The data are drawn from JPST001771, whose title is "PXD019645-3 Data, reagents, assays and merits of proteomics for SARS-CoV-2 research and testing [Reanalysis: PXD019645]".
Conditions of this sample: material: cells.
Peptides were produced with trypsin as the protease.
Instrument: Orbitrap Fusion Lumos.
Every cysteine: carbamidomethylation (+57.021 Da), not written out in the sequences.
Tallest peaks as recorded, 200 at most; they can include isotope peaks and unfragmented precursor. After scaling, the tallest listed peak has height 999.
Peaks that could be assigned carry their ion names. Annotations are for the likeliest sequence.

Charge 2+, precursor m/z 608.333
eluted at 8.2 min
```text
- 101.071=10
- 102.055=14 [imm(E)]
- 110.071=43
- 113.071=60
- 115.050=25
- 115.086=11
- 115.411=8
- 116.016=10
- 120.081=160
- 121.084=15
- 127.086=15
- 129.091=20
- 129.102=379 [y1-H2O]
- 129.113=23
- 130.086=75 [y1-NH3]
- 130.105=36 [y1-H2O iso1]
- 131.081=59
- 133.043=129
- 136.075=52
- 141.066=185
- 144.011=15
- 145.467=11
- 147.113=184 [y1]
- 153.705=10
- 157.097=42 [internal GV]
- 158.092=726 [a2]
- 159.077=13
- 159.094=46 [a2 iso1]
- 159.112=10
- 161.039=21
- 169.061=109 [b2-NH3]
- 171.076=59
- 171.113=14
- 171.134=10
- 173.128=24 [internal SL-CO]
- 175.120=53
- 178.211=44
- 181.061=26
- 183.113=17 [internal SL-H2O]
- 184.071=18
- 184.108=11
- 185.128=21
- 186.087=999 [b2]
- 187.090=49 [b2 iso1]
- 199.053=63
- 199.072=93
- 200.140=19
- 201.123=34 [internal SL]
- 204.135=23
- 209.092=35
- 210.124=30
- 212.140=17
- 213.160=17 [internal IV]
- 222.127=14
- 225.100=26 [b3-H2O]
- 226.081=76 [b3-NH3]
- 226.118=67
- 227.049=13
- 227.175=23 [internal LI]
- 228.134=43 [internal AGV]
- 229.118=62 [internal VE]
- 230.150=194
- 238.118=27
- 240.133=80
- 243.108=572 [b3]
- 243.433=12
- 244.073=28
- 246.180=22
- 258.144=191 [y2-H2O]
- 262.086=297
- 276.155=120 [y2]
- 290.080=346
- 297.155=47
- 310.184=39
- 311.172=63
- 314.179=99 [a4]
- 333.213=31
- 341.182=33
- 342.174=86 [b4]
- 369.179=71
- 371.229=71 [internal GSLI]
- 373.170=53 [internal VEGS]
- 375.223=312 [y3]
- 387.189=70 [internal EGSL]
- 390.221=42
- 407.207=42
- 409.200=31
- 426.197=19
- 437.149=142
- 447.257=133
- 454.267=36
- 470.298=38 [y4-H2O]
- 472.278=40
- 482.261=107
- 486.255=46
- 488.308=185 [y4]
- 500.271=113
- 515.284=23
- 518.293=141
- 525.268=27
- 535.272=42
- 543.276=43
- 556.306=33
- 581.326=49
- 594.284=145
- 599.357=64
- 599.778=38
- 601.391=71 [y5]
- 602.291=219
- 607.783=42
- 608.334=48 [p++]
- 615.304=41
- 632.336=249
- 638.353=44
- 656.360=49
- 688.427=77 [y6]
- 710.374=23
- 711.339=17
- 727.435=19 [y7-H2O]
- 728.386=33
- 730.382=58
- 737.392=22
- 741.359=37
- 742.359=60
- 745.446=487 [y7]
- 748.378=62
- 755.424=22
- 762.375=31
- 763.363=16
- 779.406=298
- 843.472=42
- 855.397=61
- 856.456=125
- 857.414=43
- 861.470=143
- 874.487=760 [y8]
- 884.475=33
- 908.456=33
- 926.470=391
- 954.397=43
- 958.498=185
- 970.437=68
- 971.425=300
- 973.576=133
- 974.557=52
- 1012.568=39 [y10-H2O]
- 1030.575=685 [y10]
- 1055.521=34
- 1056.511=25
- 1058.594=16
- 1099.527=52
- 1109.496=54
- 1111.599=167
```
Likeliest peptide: NAGVEGSLIVEK (0.99)
Matched intensity: 48%
Bonds covered: 10 of 11